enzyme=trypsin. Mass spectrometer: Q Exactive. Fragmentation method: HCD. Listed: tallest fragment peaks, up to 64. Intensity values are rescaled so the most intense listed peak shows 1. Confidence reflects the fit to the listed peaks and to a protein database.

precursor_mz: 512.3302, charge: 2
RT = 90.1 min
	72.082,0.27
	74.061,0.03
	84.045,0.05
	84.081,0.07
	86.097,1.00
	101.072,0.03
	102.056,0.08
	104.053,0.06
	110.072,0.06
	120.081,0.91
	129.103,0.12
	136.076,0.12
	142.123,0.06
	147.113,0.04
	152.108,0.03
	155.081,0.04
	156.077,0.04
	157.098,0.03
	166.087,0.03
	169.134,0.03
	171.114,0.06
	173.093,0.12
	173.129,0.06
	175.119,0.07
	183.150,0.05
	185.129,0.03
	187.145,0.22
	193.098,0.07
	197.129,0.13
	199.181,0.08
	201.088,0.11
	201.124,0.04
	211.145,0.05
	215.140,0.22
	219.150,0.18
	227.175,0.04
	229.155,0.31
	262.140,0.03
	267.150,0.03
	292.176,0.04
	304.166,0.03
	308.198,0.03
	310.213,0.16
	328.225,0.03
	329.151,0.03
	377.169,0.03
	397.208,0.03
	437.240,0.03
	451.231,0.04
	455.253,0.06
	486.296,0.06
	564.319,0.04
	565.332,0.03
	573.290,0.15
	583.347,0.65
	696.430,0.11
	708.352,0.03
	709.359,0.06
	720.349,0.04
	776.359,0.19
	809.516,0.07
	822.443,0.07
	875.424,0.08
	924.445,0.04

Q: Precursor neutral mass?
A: 1022.646 Da, from (m/z − 1.00728) × 2.

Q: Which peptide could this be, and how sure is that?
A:
* LTILPPIEK	confident

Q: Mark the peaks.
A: 86.10 [Imm-L/I]; 583.35 [y5]; 215.14 [b2]; 187.15 [a2]; 310.21 [b3-H2O]; 197.13 [b2-H2O]; 129.10 [y1-H2O]; 696.43 [y6]; 102.06 [Imm-E]; 809.52 [y7]; 84.08 [Imm-K-NH3]; 486.30 [y4]; 84.05 [Imm-E-H2O]; 292.18 [y5^2]; 147.11 [y1]; 565.33 [y5-H2O]; 437.24 [PPIE internal]; 328.23 [b3]; 74.06 [Imm-T]; 308.20 [LPP internal]

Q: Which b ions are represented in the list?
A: b2 and b3.

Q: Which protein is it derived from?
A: alanine transaminase (NEMVEDRAFT_v1g236165, A7T0S1), residues 467 to 475 (shared; other genes: 1).

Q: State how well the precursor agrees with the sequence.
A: +8.1 ppm, based on a calculated m/z of 512.3261.